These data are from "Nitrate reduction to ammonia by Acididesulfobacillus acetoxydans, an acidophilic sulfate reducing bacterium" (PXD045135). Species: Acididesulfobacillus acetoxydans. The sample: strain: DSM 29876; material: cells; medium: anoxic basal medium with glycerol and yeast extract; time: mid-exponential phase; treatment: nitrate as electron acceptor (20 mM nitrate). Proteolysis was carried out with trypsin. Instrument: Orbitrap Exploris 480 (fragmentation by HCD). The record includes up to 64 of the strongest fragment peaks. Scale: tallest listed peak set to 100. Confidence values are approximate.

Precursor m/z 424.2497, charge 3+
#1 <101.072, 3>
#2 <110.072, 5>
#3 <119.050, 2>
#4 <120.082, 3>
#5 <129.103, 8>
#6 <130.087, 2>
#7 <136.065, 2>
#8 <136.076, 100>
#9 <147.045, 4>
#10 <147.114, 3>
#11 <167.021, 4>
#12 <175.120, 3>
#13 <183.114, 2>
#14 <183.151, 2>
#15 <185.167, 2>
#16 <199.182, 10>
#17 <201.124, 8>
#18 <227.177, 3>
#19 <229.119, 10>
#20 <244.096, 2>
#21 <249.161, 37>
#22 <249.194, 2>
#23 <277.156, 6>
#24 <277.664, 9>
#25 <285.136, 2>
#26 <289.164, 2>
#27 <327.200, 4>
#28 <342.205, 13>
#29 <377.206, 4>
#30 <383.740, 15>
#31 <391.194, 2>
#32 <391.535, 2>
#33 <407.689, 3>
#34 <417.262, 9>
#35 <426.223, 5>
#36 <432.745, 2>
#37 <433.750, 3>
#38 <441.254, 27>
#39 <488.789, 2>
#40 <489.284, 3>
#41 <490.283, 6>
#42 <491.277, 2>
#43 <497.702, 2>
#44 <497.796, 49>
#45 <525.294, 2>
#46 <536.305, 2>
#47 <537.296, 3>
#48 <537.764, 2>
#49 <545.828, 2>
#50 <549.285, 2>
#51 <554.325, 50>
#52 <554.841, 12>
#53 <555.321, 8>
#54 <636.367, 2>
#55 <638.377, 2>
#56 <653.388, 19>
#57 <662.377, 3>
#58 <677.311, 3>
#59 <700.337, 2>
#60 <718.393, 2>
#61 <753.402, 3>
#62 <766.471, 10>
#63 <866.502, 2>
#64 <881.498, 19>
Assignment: YLIDLVHNRK
Confidence: very high
PTMs: none; Theoretical neutral mass: 1269.7194 Da; Error: +6.2 ppm; Intensity explained: 80%; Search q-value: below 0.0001; Source protein: HTH-type transcriptional regulator CysL (DEACI_0679, A0A8S0X3E7); Position in protein: 288-297; Order taken from the database: Y1-L2, N8-R9
Fragment assignments:
110.07 → imm. H
129.10 → y1-H2O
130.09 → y1-NH3
136.08 → imm. Y
147.11 → y1
199.18 → internal LI-CO
201.12 → internal ID-CO
227.18 → internal LI
229.12 → internal ID
249.16 → a2
277.16 → b2
277.66 → y4++
327.20 → y5++
342.21 → internal LID
383.74 → y6++
417.26 → y3
432.75 → y7-NH3++
441.25 → y7++
488.79 → y8-H2O++
489.28 → y8-NH3++
497.80 → y8++
536.31 → y4-H2O
537.30 → y4-NH3
545.83 → y9-NH3++
554.33 → y4
636.37 → y5-NH3
653.39 → y5
766.47 → y6
881.50 → y7